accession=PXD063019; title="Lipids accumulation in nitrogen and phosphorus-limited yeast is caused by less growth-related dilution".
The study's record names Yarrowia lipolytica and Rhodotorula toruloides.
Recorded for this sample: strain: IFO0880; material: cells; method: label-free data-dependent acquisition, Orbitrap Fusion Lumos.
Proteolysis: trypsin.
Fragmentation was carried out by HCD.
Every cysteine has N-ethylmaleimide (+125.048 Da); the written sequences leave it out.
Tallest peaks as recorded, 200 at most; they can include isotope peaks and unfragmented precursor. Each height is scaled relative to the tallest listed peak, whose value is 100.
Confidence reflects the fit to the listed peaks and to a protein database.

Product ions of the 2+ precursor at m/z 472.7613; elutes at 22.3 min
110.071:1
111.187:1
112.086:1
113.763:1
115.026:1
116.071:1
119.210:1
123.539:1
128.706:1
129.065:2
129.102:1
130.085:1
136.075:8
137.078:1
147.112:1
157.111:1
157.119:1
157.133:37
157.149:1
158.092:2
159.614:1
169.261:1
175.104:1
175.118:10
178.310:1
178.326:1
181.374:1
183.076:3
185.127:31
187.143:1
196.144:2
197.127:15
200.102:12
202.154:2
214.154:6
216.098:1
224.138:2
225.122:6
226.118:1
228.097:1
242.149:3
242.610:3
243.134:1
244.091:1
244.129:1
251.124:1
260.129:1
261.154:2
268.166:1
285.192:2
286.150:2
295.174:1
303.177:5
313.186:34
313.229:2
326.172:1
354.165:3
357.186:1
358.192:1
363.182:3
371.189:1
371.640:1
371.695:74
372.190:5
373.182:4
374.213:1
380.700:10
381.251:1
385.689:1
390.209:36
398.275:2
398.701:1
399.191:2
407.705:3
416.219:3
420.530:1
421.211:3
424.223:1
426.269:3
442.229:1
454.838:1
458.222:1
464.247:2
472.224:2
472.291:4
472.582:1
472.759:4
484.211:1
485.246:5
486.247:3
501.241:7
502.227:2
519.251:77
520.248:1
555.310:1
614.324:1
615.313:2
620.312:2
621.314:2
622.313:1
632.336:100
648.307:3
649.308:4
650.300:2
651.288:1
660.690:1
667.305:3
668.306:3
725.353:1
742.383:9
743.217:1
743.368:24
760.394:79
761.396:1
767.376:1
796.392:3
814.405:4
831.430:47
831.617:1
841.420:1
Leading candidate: LAQIESQR
Probability: 99%
Other candidates: none
Modifications: none
Chemical formula: C39H69N13O14
Calculated monoisotopic mass: 943.5087 Da
Precursor mass error: -0.7 ppm
Backbone bonds with an ion: 7 of 7
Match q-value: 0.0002
Measured neutral mass: 943.508 Da
Residues the ladder does not order: none
Fragment matches: [(112.09, "imm(R-17)"), (157.13, "a2"), (158.09, "y1-17"), (175.12, "y1"), (185.13, "b2"), (200.10, "int AQ"), (214.15, "int QI-28"), (216.10, "int SQ"), (225.12, "int IE-18"), (242.15, "int QI"), (243.13, "int IE"), (251.12, "y4-18(2+)"), (260.13, "y4(2+)"), (285.19, "a3"), (286.15, "y2-17"), (295.17, "b3-18"), (303.18, "y2"), (313.19, "b3"), (371.19, "int QIE"), (371.70, "y6-18(2+)"), (372.19, "y6-17(2+)"), (373.18, "y3-17"), (380.70, "y6(2+)"), (390.21, "y3"), (398.28, "a4"), (407.71, "y7-17(2+)"), (416.22, "y7(2+)"), (426.27, "b4"), (442.23, "int AQIE"), (458.22, "int QIES"), (464.25, "precursor-17(2+)"), (472.76, "precursor(2+)"), (501.24, "y4-18"), (502.23, "y4-17"), (519.25, "y4"), (555.31, "b5"), (614.32, "y5-18"), (615.31, "y5-17"), (632.34, "y5"), (742.38, "y6-18"), (743.37, "y6-17"), (760.39, "y6"), (761.40, "y6 M+1"), (814.41, "y7-17"), (831.43, "y7")]